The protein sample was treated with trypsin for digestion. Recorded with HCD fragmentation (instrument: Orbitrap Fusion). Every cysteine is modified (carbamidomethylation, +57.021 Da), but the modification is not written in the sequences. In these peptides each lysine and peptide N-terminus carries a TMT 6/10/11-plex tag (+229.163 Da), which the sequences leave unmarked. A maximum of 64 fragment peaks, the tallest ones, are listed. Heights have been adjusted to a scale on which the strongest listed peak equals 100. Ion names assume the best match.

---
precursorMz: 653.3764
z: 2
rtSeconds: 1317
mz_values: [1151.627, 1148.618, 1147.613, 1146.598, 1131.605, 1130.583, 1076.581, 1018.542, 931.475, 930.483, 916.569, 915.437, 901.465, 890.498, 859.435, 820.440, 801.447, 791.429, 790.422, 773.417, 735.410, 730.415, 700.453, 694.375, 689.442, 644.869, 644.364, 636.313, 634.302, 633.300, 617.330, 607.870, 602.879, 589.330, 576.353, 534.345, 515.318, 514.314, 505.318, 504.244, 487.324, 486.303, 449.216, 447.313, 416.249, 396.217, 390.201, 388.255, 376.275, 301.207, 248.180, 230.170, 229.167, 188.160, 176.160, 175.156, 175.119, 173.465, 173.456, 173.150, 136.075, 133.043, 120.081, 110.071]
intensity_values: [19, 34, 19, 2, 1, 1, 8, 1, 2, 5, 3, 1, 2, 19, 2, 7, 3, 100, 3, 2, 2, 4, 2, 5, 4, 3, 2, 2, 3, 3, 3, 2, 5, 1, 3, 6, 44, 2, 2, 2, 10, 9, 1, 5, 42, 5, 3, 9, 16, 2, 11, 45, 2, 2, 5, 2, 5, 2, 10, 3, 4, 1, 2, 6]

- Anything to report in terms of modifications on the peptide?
  No reportable modification.

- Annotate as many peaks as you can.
  376.275 -> y1 +K, 447.313 -> y2 +A, 534.345 -> y3 +S, 694.375 -> y4 +C, 791.429 -> y5 +P, 396.217 -> y5 2+, 890.498 -> y6 +V, 416.249 -> b1 +W, 515.318 -> b2 +V, 859.435 -> b5 +PCS, 773.417 -> y5-H2O, 388.255 -> a1, 487.324 -> a2, 644.364 -> precursor-H2O 2+, 133.043 -> imm C(cam), 230.170 -> whole tag

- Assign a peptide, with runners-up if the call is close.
  #1 WVPCSAK, probability 0.99
Looks chimeric with: CNLLAEK [z=2] - 504.244 -> b2, 505.318 -> y2, 576.353 -> y3, 617.330 -> b3, 689.442 -> y4, 730.415 -> b4, 801.447 -> b5, 916.569 -> y6